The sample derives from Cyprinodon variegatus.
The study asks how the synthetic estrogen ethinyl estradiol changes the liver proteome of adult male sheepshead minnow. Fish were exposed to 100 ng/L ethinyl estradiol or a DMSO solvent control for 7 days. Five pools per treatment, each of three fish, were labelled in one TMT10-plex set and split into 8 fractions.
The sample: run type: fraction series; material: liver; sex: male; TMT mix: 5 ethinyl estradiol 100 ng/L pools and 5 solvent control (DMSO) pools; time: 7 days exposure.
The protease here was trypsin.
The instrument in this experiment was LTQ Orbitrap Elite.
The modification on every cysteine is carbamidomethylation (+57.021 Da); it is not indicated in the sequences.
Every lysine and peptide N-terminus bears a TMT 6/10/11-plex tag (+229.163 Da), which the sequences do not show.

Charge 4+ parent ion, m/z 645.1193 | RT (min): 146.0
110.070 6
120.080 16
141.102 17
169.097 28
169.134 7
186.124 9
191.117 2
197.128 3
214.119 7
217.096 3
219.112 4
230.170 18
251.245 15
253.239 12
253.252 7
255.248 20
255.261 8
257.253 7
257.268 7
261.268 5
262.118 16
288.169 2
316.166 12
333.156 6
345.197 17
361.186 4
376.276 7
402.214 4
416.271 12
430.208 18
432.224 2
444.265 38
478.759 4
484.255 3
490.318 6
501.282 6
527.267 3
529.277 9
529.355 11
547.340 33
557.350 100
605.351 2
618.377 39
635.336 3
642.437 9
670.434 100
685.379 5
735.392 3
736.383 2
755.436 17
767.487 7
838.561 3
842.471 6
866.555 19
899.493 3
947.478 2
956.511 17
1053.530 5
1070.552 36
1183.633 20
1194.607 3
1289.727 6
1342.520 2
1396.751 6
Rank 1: DVILPVPAFNVINGGSHAGNK (99%)
Molecular formula: C111[13C]8H191N29[15N]2O32; Calculated mass: 2576.4481 Da; Bonds covered: 17 of 20; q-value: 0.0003; Precursor neutral mass: 2576.448 Da
Matched peaks: y(1) 376.276 | y(2) 490.318 | y(3) 547.340 | y(4) 618.377 | y(5) 755.436 | y(6) 842.471 | y(7) 899.493 | y(8) 956.511 | y(8)++ 478.759 | y(9) 1070.552 | y(10) 1183.633 | y(12) 1396.751 | b(1) 345.197 | b(2) 444.265 | b(3) 557.350 | b(4) 670.434 | b(5) 767.487 | b(6) 866.555 | y(9)-NH3 1053.530 | y(9)-NH3++ 527.267 | a(2) 416.271 | a(3) 529.355 | a(4) 642.437 | a(6) 838.561 | int PA-CO 141.102 | int PA 169.097 | int PV-CO 169.134 | int NV-CO 186.124 | int AF-CO 191.117 | int PV 197.128 | int NV 214.119 | int AF 219.112 | int FN 262.118 | int PAF 316.166 | int AFN 333.156 | int FNV 361.186 | int PAFN 430.208 | int AFNV 432.224 | int PAFNV 529.277 | imm. H 110.070 | imm. F 120.080 | whole tag 230.170